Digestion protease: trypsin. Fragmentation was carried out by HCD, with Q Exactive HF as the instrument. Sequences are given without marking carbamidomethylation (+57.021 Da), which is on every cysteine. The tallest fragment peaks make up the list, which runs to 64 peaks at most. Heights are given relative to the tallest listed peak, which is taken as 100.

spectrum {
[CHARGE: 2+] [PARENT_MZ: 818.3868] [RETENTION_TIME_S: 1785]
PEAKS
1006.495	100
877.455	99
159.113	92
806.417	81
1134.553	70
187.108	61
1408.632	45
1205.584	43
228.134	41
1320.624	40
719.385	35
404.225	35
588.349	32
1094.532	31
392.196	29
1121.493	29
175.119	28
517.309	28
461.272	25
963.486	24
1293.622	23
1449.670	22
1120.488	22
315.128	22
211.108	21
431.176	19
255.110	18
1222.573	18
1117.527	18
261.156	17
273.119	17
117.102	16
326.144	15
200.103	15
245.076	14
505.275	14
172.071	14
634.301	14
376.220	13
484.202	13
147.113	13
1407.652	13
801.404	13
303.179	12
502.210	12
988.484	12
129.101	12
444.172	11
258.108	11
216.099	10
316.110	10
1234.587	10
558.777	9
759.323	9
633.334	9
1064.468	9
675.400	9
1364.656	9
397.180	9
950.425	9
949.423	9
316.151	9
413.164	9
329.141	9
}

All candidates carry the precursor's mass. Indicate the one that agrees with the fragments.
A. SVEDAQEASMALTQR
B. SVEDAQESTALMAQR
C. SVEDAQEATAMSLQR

Candidate A, SVEDAQEASMALTQR. The b and y ion matches total 18 for A, 13 for B and 14 for C.

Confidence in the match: 0.99
Annotated peaks: y1+ at 175.119 | y2+ at 303.179 | y3+ at 404.225 | y4+ at 517.309 | y5+ at 588.349 | y6+ at 719.385 | y7+ at 806.417 | y8+ at 877.455 | y9+ at 1006.495 | y10+ at 1134.553 | y11+ at 1205.584 | y12+ at 1320.624 | y13+ at 1449.670 | b2+ at 187.108 | b3+ at 316.151 | b4+ at 431.176 | b5+ at 502.210 | b7+ at 759.323 | y9-H2O+ at 988.484 | y10-NH3+ at 1117.527 | y10-H2O++ at 558.777 | b4-H2O+ at 413.164 | b5-H2O+ at 484.202 | a2+ at 159.113 | AQ internal at 200.103 | ED internal at 245.076 | QE internal at 258.108 | DAQ internal at 315.128 | EDAQ internal at 444.172